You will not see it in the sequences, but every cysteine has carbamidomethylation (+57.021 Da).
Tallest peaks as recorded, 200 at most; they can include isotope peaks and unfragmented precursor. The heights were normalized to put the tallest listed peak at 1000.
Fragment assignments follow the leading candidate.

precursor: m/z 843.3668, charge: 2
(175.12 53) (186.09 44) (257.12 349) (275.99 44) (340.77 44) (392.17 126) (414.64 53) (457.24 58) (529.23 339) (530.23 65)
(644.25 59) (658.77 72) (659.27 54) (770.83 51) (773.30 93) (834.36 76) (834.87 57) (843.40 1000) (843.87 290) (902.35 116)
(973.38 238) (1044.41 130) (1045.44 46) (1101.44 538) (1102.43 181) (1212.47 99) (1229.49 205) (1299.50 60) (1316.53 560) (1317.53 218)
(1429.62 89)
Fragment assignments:
175.12  y1 +R
392.17  y3 +GC
529.23  y4 +H
644.25  y5 +D
773.30  y6 +E
902.35  y7 +E
973.38  y8 +A
1044.41  y9 +A
1101.44  y10 +G
1229.49  y11 +Q
1316.53  y12 +S
658.77  y12²⁺
1429.62  y13 +L
257.12  b3 +AGQ
457.24  b5 +LS
1212.47  y11-NH3
1299.50  y12-NH3
770.83  y14-NH3²⁺
834.36  prec-H2O²⁺
186.09  internal-GQ
530.23  y4 M+1
659.27  y12²⁺ M+1
834.87  prec-H2O²⁺ M+1
1102.43  y10 M+1
1317.53  y12 M+1
Sequences that fit:
1. AGQLSQGAAEEDHGCR (almost certain)
Calculated mass: 1684.7223 Da; Precursor mass error: -2.0 ppm; Intensity explained: 73%; Bonds covered: 12 of 15; Species: Homo sapiens; Residues whose order the peaks leave open: A1-Q3, G14-C15

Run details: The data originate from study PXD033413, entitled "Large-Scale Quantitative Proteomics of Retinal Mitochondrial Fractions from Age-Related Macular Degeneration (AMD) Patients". The sample was prepared from Homo sapiens. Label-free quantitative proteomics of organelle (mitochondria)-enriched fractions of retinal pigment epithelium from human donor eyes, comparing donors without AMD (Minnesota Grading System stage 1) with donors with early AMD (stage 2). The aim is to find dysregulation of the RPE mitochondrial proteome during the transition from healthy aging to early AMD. Experimental condition: material: retinal pigment epithelium, organelle-enriched fraction; clinical group: no AMD (Minnesota Grading System stage 1). The peptides come from proteins digested with trypsin. Acquired on Orbitrap Fusion Lumos.